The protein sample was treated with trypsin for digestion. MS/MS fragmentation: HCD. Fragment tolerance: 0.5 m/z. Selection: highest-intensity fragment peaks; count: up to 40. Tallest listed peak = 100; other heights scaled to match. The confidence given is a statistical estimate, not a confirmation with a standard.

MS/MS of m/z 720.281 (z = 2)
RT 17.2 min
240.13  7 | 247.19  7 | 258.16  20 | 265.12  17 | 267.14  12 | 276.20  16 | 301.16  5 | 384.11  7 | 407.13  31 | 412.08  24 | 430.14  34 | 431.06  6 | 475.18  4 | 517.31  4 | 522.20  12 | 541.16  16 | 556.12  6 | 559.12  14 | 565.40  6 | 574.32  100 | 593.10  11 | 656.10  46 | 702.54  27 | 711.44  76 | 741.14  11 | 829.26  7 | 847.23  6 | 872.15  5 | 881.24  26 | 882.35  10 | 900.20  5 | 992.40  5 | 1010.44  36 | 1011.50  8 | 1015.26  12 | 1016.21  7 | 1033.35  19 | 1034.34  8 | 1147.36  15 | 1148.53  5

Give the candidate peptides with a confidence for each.
EYHEC[+57.0215]QADMEK
Confidence: 0.99

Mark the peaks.
276.20: y2 +EK
407.13: y3 +M
522.20: y4 +D
593.10: y5 +A
881.24: y7 +C[+57.0215]Q
1010.44: y8 +E
1147.36: y9 +H
574.32: y9^2+
656.10: y10^2+ +Y
430.14: b3 +EYH
559.12: b4 +E
847.23: b6 +C[+57.0215]Q
1033.35: b8 +AD
517.31: b8^2+
258.16: y2-H2O
992.40: y8-H2O
412.08: b3-H2O
541.16: b4-H2O
829.26: b6-H2O
900.20: b7-H2O
1015.26: b8-H2O
265.12: a2
711.44: prec-H2O^2+
431.06: b3 isotope
882.35: y7 isotope
1011.50: y8 isotope
1034.34: b8 isotope
1148.53: y9 isotope

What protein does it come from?
Phage shock protein A homolog (ydjF, P54617), residues 60 to 70.

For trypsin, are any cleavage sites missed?
It has none.

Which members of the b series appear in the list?
b3, b4, b6 and b8.